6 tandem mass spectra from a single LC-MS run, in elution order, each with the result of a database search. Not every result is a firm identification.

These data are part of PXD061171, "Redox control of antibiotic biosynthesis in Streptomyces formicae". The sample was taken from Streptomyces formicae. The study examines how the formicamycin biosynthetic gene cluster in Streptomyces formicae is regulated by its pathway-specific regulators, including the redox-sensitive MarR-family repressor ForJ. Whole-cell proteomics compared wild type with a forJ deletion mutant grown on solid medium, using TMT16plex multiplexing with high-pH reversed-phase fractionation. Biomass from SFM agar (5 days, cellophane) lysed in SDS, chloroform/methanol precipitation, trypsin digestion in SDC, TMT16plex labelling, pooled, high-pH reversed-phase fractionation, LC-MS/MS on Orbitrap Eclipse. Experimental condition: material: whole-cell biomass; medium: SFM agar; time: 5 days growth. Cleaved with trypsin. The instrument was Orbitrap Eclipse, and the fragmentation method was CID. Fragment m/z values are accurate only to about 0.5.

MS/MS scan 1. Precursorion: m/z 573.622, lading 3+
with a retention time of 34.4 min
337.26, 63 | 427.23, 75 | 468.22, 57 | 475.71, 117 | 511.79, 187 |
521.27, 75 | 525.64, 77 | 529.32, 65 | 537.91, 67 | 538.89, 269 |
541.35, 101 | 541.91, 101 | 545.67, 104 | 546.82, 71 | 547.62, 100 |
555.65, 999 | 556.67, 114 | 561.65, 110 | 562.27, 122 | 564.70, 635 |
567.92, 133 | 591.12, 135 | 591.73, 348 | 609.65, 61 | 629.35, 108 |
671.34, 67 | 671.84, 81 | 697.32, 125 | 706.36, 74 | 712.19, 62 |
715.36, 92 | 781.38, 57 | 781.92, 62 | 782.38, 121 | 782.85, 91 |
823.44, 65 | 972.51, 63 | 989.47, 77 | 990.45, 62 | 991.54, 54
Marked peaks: none made
Candidate: none found
Measured neutral mass: 1717.844 Da

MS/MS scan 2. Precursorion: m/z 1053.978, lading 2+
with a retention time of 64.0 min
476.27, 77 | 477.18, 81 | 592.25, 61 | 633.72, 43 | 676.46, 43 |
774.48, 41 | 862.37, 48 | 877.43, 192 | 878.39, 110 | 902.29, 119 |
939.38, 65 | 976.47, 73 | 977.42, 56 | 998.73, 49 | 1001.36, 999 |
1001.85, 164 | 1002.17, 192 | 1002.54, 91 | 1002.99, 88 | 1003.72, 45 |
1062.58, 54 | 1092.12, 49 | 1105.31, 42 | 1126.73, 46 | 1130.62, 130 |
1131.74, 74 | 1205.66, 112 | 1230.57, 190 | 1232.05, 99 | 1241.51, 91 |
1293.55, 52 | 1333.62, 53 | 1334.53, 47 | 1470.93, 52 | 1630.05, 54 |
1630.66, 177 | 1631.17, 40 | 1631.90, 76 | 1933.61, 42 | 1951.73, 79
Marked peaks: none made
Candidate: no reliable match
Measured neutral mass: 2105.941 Da

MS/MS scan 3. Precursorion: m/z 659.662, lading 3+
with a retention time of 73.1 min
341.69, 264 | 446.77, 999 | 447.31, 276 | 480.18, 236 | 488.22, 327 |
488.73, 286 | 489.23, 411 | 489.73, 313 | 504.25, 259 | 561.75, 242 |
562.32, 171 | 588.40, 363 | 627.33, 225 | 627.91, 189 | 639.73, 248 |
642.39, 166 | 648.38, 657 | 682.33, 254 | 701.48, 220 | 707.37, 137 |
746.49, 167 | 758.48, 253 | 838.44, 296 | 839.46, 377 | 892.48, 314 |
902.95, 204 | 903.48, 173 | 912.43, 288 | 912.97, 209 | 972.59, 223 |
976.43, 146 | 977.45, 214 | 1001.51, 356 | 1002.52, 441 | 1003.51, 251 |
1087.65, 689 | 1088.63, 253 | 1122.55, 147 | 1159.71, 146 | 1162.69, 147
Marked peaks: none made
Candidate: unassigned
Measured neutral mass: 1975.964 Da

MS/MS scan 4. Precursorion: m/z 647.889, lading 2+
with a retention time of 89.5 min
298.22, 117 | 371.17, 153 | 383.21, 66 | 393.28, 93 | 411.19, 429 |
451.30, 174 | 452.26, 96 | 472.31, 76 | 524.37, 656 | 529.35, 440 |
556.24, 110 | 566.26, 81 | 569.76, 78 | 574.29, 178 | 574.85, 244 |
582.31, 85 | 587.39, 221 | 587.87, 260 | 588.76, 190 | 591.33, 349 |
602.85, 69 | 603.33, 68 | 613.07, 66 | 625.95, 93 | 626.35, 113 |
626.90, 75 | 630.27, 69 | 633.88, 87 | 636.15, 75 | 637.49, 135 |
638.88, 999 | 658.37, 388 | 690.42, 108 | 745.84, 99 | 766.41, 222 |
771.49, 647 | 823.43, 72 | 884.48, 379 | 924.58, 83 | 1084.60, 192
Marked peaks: none made
Candidate: no peptide assigned
Measured neutral mass: 1293.763 Da

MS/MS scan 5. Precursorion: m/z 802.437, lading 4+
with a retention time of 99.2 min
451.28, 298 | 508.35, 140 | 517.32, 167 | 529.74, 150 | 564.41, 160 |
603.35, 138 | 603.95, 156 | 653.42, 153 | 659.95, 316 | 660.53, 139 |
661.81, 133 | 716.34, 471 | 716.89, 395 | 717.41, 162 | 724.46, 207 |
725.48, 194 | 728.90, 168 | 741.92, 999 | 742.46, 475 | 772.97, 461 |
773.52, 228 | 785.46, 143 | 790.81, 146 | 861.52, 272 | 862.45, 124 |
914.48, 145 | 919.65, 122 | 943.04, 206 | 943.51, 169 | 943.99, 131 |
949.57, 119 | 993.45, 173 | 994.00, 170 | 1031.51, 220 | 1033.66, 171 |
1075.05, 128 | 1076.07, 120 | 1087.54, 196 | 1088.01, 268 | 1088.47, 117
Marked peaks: none made
Candidate: not identified
Measured neutral mass: 3205.719 Da

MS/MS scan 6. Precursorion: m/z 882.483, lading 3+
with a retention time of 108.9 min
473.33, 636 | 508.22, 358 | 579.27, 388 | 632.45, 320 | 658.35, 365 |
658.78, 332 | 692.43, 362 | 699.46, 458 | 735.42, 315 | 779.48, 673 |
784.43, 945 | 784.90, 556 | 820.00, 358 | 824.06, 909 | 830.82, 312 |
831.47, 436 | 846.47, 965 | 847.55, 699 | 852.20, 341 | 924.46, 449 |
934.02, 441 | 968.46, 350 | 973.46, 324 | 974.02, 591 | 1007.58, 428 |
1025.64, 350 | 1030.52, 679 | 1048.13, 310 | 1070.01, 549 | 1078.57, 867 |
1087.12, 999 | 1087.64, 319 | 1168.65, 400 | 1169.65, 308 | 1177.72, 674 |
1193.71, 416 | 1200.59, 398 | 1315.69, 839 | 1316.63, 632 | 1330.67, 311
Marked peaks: none made
Candidate: no confident match
Measured neutral mass: 2644.427 Da